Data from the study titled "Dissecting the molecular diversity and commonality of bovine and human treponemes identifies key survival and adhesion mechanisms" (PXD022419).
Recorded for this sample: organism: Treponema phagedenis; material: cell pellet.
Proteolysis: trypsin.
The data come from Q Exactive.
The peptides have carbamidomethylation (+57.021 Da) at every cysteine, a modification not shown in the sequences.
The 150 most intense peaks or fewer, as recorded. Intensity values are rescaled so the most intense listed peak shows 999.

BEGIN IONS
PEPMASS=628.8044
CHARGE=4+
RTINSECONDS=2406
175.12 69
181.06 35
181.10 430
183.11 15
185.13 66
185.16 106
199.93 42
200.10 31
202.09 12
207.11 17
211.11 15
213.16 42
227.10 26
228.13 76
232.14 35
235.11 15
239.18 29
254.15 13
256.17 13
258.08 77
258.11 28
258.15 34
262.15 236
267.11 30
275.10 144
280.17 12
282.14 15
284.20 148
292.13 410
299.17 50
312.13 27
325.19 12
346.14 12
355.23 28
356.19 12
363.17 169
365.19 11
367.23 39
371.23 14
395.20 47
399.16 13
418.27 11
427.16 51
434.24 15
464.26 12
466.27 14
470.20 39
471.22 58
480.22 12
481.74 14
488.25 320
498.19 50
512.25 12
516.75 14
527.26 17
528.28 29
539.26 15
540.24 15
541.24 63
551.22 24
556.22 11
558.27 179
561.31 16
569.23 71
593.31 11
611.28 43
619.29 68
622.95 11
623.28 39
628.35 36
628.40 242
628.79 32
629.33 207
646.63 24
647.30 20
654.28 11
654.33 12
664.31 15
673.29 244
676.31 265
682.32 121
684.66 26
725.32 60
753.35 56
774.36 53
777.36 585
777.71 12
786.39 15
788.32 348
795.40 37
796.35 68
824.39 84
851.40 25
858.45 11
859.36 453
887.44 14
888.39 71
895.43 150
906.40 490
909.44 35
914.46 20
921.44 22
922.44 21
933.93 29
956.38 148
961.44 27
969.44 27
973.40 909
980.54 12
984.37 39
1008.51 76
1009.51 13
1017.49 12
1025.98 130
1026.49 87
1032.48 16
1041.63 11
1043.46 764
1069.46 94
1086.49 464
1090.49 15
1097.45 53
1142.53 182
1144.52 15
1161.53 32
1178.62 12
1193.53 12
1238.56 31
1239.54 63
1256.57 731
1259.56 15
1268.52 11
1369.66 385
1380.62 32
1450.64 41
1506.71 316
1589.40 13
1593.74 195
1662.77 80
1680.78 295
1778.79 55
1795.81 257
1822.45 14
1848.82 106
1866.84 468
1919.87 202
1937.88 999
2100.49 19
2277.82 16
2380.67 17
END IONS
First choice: YQAVIAADSSHINVHETGMPESR (prob. 99%)
Modified residues: none
Elemental formula: C106H166N32O37S
Monoisotopic mass: 2511.1812 Da
Bond coverage: 20 of 22
Source protein: Aminotransferase class V-fold PLP-dependent enzyme (FUT82_07715, A0A0B7GV82)
Location: 76-98
Observed mass: 2511.188 Da
Residues whose order the peaks leave open: Y1-Q2, P20-E21
What each peak is:
175.12,y(1)+
185.13,int IA
185.16,int VI-CO
200.10,int QA
213.16,int VI
227.10,int PE
228.13,int IN
256.17,int IAA
258.11,int AAD
262.15,y(2)+
267.11,int HE
275.10,b(2)-NH3+
284.20,int AVI
292.13,b(2)+
299.17,int QAV
312.13,int SSH
346.14,b(3)-NH3+
355.23,int AVIA
363.17,b(3)+
365.19,int HIN
427.16,int DSSH
464.26,int HINV
471.22,y(4)-NH3+
480.22,int NVHE
488.25,y(4)+
619.29,y(5)+
622.95,y(17)+++
646.63,y(18)+++
676.31,y(6)+
777.36,y(7)+
795.40,b(15)-NH3++
888.39,y(8)-H2O+
906.40,y(8)+
933.93,y(17)++
969.44,y(18)++
1025.98,y(19)++
1043.46,y(9)+
1142.53,y(10)+
1238.56,y(11)-H2O+
1239.54,y(11)-NH3+
1256.57,y(11)+
1369.66,y(12)+
1506.71,y(13)+
1593.74,y(14)+
1662.77,y(15)-H2O+
1680.78,y(15)+
1778.79,y(16)-NH3+
1795.81,y(16)+
1848.82,y(17)-H2O+
1866.84,y(17)+
1919.87,y(18)-H2O+
1937.88,y(18)+